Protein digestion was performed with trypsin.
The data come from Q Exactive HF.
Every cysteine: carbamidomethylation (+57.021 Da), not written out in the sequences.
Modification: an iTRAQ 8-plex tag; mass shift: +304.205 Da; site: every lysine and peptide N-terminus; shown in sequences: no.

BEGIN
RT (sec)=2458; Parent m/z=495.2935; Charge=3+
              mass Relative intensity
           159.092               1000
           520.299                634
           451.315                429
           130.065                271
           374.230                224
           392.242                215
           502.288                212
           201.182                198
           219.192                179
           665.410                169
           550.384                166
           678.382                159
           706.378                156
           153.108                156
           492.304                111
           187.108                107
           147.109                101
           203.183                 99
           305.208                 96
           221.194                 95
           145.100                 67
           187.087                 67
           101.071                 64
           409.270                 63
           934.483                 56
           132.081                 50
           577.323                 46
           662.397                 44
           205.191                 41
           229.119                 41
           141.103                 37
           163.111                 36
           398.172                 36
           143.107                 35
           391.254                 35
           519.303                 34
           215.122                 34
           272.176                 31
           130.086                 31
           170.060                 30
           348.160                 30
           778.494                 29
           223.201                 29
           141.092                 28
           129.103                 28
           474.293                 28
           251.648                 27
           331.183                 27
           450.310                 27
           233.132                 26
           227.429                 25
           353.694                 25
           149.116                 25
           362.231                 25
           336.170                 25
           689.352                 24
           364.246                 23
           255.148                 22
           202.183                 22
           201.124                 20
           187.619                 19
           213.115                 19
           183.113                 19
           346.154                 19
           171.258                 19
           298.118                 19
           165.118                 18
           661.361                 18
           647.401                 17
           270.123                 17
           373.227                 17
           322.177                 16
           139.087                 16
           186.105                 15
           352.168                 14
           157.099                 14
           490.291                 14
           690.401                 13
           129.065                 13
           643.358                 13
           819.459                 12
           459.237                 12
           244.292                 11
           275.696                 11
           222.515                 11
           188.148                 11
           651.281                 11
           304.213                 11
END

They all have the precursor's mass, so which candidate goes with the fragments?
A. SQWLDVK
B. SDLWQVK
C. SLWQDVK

It is A, SQWLDVK. b and y ions with a match: 10 for A, 5 for B and 7 for C.

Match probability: 0.99
Assigned peaks: imm(Q) (101.071) | imm(W) (159.092) | int LD (229.119) | y2²⁺ (275.696) | whole tag (305.208) | a1 (364.246) | b1 (392.242) | y1 (451.315) | a2 (492.304) | b2-H2O (502.288) | b2 (520.299) | y2 (550.384) | y3-H2O (647.401) | y3 (665.410) | a3 (678.382) | b3-NH3 (689.352) | b3 (706.378) | y4 (778.494) | b4 (819.459) | b5 (934.483)